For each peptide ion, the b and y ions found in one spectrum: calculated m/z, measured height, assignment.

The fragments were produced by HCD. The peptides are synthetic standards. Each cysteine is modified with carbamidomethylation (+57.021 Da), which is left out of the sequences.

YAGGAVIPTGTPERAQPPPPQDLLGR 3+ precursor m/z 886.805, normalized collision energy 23
-----
> 1014.037 -- 100 "y19^2"
> 887.462 -- 31 "b10"
> 519.256 -- 23 "b6"
> 1070.579 -- 21 "y20^2"
> 632.340 -- 21 "b7"
> 1120.113 -- 8 "y21^2"
> 420.188 -- 8 "b5"
> 545.306 -- 8 "y10^2"
> 835.952 -- 4 "y15^2"
> 1089.605 -- 3 "y10"
> 1212.653 -- 3 "y24^2"
> 235.108 -- 3 "b2"
> 785.405 -- 2 "b16^2"
> 349.151 -- 2 "b4"
> 965.511 -- 2 "y18^2"
> 914.987 -- 2 "y17^2"
> 458.309 -- 2 "y4"
> 1155.632 -- 2 "y22^2"
> 992.552 -- 2 "y9"
> 1569.802 -- 2 "b16"
> 292.129 -- 1 "b3"
> 1184.143 -- 1 "y23^2"
> 722.905 -- 1 "y13^2"
> 1214.137 -- 1 "b24^2"
> 833.931 -- 1 "b17^2"
> 988.510 -- 1 "b11"
> 496.780 -- 1 "y9^2"
> 895.500 -- 1 "y8"
> 175.119 -- 1 "y1"
> 830.441 -- 1 "b9"
> 448.253 -- 1 "y8^2"
> 798.447 -- 1 "y7"
> 232.140 -- 1 "y2"
-----

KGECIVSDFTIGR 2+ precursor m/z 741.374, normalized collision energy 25
-----
> 593.341 -- 100 "y5"
> 894.468 -- 92 "y8"
> 795.400 -- 82 "y7"
> 889.408 -- 70 "b8"
> 588.281 -- 50 "b5"
> 687.349 -- 46 "b6"
> 1353.647 -- 43 "y12"
> 315.166 -- 31 "b3"
> 708.367 -- 26 "y6"
> 1167.583 -- 26 "y10"
> 1007.552 -- 24 "y9"
> 232.140 -- 23 "y2"
> 475.197 -- 17 "b4"
> 175.119 -- 15 "y1"
> 774.381 -- 13 "b7"
> 186.124 -- 12 "b2"
> 446.272 -- 12 "y4"
> 1137.525 -- 10 "b10"
> 1250.609 -- 10 "b11"
> 345.224 -- 8 "y3"
> 677.327 -- 6 "y12^2"
> 1036.477 -- 5 "b9"
-----

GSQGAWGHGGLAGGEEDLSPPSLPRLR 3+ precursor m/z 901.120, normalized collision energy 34
-----
> 468.293 -- 100 "y8^2"
> 961.010 -- 65 "y19^2"
> 568.351 -- 53 "y10^2"
> 1058.051 -- 42 "y21^2"
> 935.578 -- 38 "y8"
> 175.119 -- 37 "y1"
> 1029.540 -- 28 "y20^2"
> 847.447 -- 27 "y16^2"
> 511.809 -- 24 "y9^2"
> 330.141 -- 20 "b4"
> 838.526 -- 19 "y7"
> 419.767 -- 17 "y7^2"
> 1135.695 -- 16 "y10"
> 932.500 -- 16 "y18^2"
> 811.928 -- 14 "y15^2"
> 401.178 -- 13 "b5"
> 781.338 -- 13 "b8"
> 541.357 -- 12 "y4"
> 273.119 -- 12 "b3"
> 625.864 -- 11 "y11^2"
> 1022.611 -- 11 "y9"
> 1008.465 -- 8 "b11"
> 145.061 -- 8 "b2"
> 690.386 -- 8 "y12^2"
> 271.182 -- 8 "y4^2"
> 644.279 -- 8 "b7"
> 587.257 -- 7 "b6"
> 288.203 -- 7 "y2"
> 838.359 -- 6 "b9"
> 1079.502 -- 5 "b12"
> 1566.657 -- 5 "b17"
> 1186.609 -- 5 "y23^2"
> 903.989 -- 4 "y17^2"
> 741.473 -- 4 "y6"
> 654.441 -- 3 "y5"
> 327.724 -- 3 "y5^2"
> 783.418 -- 2 "y14^2"
> 1766.773 -- 2 "b19"
-----

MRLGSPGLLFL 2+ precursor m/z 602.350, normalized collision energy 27
-----
> 925.529 -- 100 "b9"
> 279.170 -- 47 "y2"
> 812.445 -- 44 "b8"
> 463.268 -- 24 "b9^2"
> 406.726 -- 13 "b8^2"
> 536.802 -- 11 "b10^2"
> 1072.597 -- 8 "b10"
> 545.286 -- 8 "b5"
> 699.361 -- 5 "b7"
> 132.102 -- 5 "y1"
> 659.413 -- 4 "y6"
> 392.254 -- 4 "y3"
> 288.149 -- 1 "b2"
-----

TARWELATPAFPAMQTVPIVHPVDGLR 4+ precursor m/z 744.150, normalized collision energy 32
-----
> 1102.637 -- 100 "y10"
> 577.319 -- 86 "y16^3"
> 656.373 -- 74 "y6"
> 551.822 -- 72 "y10^2"
> 929.484 -- 64 "b8"
> 865.475 -- 56 "y16^2"
> 1244.642 -- 49 "b11"
> 1097.574 -- 46 "b10"
> 345.224 -- 41 "y3"
> 793.432 -- 33 "y7"
> 828.436 -- 27 "b7"
> 175.119 -- 23 "y1"
> 626.342 -- 23 "y17^3"
> 781.430 -- 19 "y14^2"
> 549.291 -- 18 "b10^2"
> 651.880 -- 17 "y12^2"
> 465.246 -- 16 "b8^2"
> 397.219 -- 15 "y7^2"
> 601.356 -- 15 "y11^2"
> 715.909 -- 14 "y13^2"
> 757.399 -- 13 "b6"
> 682.372 -- 12 "y19^3"
> 892.500 -- 12 "y8"
> 644.315 -- 12 "b5"
> 816.948 -- 11 "y15^2"
> 671.351 -- 10 "b12^2"
> 513.772 -- 10 "b9^2"
> 1201.705 -- 8 "y11"
> 939.009 -- 8 "y17^2"
> 622.825 -- 7 "b11^2"
> 1302.753 -- 7 "y12"
> 446.754 -- 6 "y8^2"
> 1023.054 -- 6 "y19^2"
> 173.092 -- 5 "b2"
> 772.390 -- 5 "b14^2"
> 1005.584 -- 4 "y9"
> 328.690 -- 4 "y6^2"
> 559.320 -- 4 "y5"
> 414.722 -- 4 "b7^2"
> 716.054 -- 3 "y20^3"
> 1430.811 -- 2 "y13"
> 379.203 -- 2 "b6^2"
> 288.203 -- 2 "y2"
> 258.140 -- 2 "b4^2"
> 280.164 -- 2 "y5^2"
> 165.100 -- 1 "b3^2"
-----

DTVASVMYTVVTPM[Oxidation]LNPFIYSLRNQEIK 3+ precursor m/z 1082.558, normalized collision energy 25
-----
> 990.025 -- 100 "y16^2"
> 1090.083 -- 91 "y18^2"
> 1040.548 -- 61 "y17^2"
> 1190.141 -- 50 "y20^2"
> 1271.672 -- 41 "y21^2"
> 1337.193 -- 37 "y22^2"
> 1139.617 -- 34 "y19^2"
> 387.187 -- 28 "b4"
> 573.288 -- 27 "b6"
> 704.328 -- 26 "b7"
> 474.219 -- 23 "b5"
> 316.150 -- 19 "b3"
> 1150.621 -- 18 "y9"
> 1507.827 -- 17 "y12"
> 1067.508 -- 15 "b10"
> 217.082 -- 12 "b2"
> 987.558 -- 10 "y8"
> 260.197 -- 10 "y2"
> 147.113 -- 9 "y1"
> 867.392 -- 7 "b8"
> 754.417 -- 7 "y12^2"
> 1386.727 -- 7 "y23^2"
> 811.438 -- 7 "y13^2"
-----

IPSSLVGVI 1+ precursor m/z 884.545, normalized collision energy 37
-----
> 385.208 -- 100 "b4"
> 498.292 -- 17 "b5"
> 211.144 -- 16 "b2"
> 298.176 -- 11 "b3"
> 654.382 -- 6 "b7"
> 597.361 -- 5 "b6"
> 231.170 -- 2 "y2"
> 753.451 -- 2 "b8"
> 132.102 -- 2 "y1"
> 288.192 -- 2 "y3"
-----

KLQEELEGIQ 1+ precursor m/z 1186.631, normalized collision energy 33
-----
> 1040.562 -- 100 "b9"
> 870.457 -- 99 "b7"
> 741.414 -- 87 "b6"
> 927.478 -- 81 "b8"
> 628.330 -- 80 "b5"
> 370.245 -- 39 "b3"
> 499.287 -- 38 "b4"
> 242.186 -- 10 "b2"
> 147.076 -- 6 "y1"
> 945.452 -- 6 "y8"
-----

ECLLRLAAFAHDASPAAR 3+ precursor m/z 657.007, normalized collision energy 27
-----
> 687.342 -- 100 "y7"
> 412.704 -- 90 "y8^2"
> 699.353 -- 58 "b12^2"
> 572.315 -- 57 "y6"
> 1145.614 -- 51 "b10"
> 641.840 -- 36 "b11^2"
> 824.401 -- 29 "y8"
> 501.278 -- 24 "y5"
> 448.223 -- 19 "y9^2"
> 414.246 -- 18 "y4"
> 927.508 -- 17 "b8"
> 734.872 -- 16 "b13^2"
> 573.310 -- 16 "b10^2"
> 1074.576 -- 16 "b9"
> 778.388 -- 13 "b14^2"
> 175.119 -- 11 "y1"
> 464.258 -- 10 "b8^2"
> 521.757 -- 10 "y10^2"
> 537.792 -- 9 "b9^2"
> 895.438 -- 7 "y9"
> 649.336 -- 6 "y13^2"
> 557.275 -- 6 "y11^2"
> 862.433 -- 6 "b16^2"
> 897.951 -- 5 "b17^2"
> 428.739 -- 5 "b7^2"
> 856.471 -- 5 "b7"
> 783.929 -- 5 "y15^2"
> 290.081 -- 4 "b2"
> 840.471 -- 4 "y16^2"
> 592.794 -- 3 "y12^2"
> 672.350 -- 3 "b5"
> 727.387 -- 2 "y14^2"
> 403.165 -- 2 "b3"
> 1042.506 -- 2 "y10"
> 785.434 -- 1 "b6"
> 393.221 -- 1 "b6^2"
> 1113.544 -- 1 "y11"
-----

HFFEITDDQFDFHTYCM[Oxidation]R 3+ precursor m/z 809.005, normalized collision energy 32
-----
> 285.135 -- 100 "b2"
> 746.296 -- 27 "y5"
> 561.246 -- 18 "b4"
> 1070.941 -- 17 "y16^2"
> 674.330 -- 17 "b5"
> 883.355 -- 15 "y6"
> 1145.450 -- 14 "y8"
> 1030.423 -- 13 "y7"
> 645.248 -- 13 "y4"
> 876.343 -- 10 "y13^2"
> 442.181 -- 10 "y6^2"
> 432.203 -- 9 "b3"
> 997.406 -- 8 "y15^2"
> 768.306 -- 8 "y11^2"
> 890.404 -- 7 "b7"
> 482.185 -- 7 "y3"
> 932.885 -- 7 "y14^2"
> 1144.475 -- 7 "y17^2"
> 515.715 -- 7 "y7^2"
> 1005.431 -- 7 "b8"
> 1395.585 -- 6 "b11"
> 1133.490 -- 5 "b9"
> 710.792 -- 4 "y10^2"
> 775.377 -- 4 "b6"
> 573.229 -- 4 "y8^2"
> 1292.519 -- 4 "y9"
> 825.819 -- 3 "y12^2"
> 175.119 -- 3 "y1"
> 646.763 -- 1 "y9^2"
> 1542.654 -- 1 "b12"
> 840.360 -- 1 "b13^2"
> 322.154 -- 1 "y2"
-----

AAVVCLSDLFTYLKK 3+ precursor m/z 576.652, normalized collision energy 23
-----
> 743.902 -- 100 "y12^2"
> 793.437 -- 73 "y13^2"
> 694.368 -- 73 "y11^2"
> 242.150 -- 20 "b3"
> 143.081 -- 16 "b2"
> 828.955 -- 10 "y14^2"
> 614.353 -- 9 "y10^2"
> 341.218 -- 5 "b4"
> 1114.614 -- 4 "y9"
> 557.811 -- 3 "y9^2"
> 652.403 -- 2 "y5"
> 1227.698 -- 2 "y10"
> 799.471 -- 2 "y6"
> 912.555 -- 2 "y7"
> 551.355 -- 1 "y4"
> 501.249 -- 1 "b5"
> 1027.582 -- 1 "y8"
> 147.113 -- 1 "y1"
> 456.781 -- 1 "y7^2"
> 514.295 -- 1 "y8^2"
> 816.392 -- 1 "b8"
> 1387.729 -- 1 "y11"
> 275.208 -- 1 "y2"
> 400.239 -- 1 "y6^2"
> 388.292 -- 1 "y3"
> 929.476 -- 1 "b9"
> 1340.656 -- 1 "b12"
> 1076.544 -- 1 "b10"
-----